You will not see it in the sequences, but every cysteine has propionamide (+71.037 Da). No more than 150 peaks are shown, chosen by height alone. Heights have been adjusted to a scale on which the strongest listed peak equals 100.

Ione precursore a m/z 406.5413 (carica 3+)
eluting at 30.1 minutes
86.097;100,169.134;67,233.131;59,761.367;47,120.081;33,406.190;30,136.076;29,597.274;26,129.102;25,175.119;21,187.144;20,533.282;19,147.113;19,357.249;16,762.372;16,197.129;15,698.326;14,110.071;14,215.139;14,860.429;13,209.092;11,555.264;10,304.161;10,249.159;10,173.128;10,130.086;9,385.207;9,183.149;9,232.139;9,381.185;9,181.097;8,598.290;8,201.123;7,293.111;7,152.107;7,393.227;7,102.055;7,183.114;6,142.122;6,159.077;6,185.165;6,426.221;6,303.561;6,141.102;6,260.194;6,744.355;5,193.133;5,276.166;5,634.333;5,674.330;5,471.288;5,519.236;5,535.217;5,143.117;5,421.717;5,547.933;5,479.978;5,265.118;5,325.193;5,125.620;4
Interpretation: M(ox)LPVSGGFHTR
Confidence in the match: 95%
Monoisotopic mass: 1216.6023 Da | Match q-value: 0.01 | Protein: Malonyl-CoA-acyl carrier protein transacylase, mitochondrial (MCAT, E1BPG0) | Species: Bos taurus | Neutral mass: 1216.602 Da
Fragment matches:
175.119	y1
276.166	y2
674.330	y6
761.367	y7
381.185	y7^2
860.429	y8
744.355	y7-NH3
421.717	y8-H2O^2
197.129	b2-CH4SO
233.131	a2
385.207	prec-CH4SO^3
86.097	immonium L/I
110.071	immonium H
120.081	immonium F
762.372	y7 iso1

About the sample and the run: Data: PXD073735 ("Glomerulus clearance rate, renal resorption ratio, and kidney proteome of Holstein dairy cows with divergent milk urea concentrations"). The origin of the sample is Bos taurus. Conditions of this sample: strain: German Holstein; material: kidney cortex and medulla; medium: total mixed ration, 15% crude protein. The peptides result from digestion with trypsin. Spectrometer: Q Exactive HF.